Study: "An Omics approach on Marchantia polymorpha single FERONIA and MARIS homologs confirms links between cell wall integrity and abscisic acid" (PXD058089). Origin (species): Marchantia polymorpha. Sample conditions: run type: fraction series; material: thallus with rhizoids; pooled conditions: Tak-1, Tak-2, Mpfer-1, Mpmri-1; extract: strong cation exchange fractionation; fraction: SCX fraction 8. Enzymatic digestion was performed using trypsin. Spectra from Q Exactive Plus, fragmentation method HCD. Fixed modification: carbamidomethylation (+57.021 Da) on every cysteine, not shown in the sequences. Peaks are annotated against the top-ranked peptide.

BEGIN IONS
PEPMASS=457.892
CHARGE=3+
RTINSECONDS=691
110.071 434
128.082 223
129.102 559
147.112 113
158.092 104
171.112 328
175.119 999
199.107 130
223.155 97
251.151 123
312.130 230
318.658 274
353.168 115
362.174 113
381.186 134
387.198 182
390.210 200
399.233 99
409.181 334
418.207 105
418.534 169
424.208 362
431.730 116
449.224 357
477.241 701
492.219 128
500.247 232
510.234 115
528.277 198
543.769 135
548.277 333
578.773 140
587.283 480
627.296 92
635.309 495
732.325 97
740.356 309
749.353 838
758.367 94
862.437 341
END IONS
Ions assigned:
y1	175.119
y3	390.210
y4	477.241
y5	548.277
y6	635.309
y7	749.353
y8	862.437
y8^2	431.730
y9^2	500.247
y10^2	543.769
y11^2	587.283
y12^3	424.208
b2	199.107
b5	510.234
y1-NH3	158.092
y7-NH3	732.325
y11-NH3^2	578.773
y12-NH3^2	627.296
b5-H2O	492.219
a2	171.112
internal HI-CO	223.155
internal HI	251.151
internal SSH	312.130
internal PSSH	409.181
immonium H	110.071
Best match: TPSSHINSASSQR
ID confidence: confident
Modified residues: none; Theoretical neutral mass: 1370.6539 Da; Intensity explained: 71%; Bonds covered: 11 of 12
Likely interfering peptide: RLEEPDR, charge 2, m/z 457.74; its peaks: y3 387.198, b3 399.233, b4 528.277, b6 740.356, y6 758.367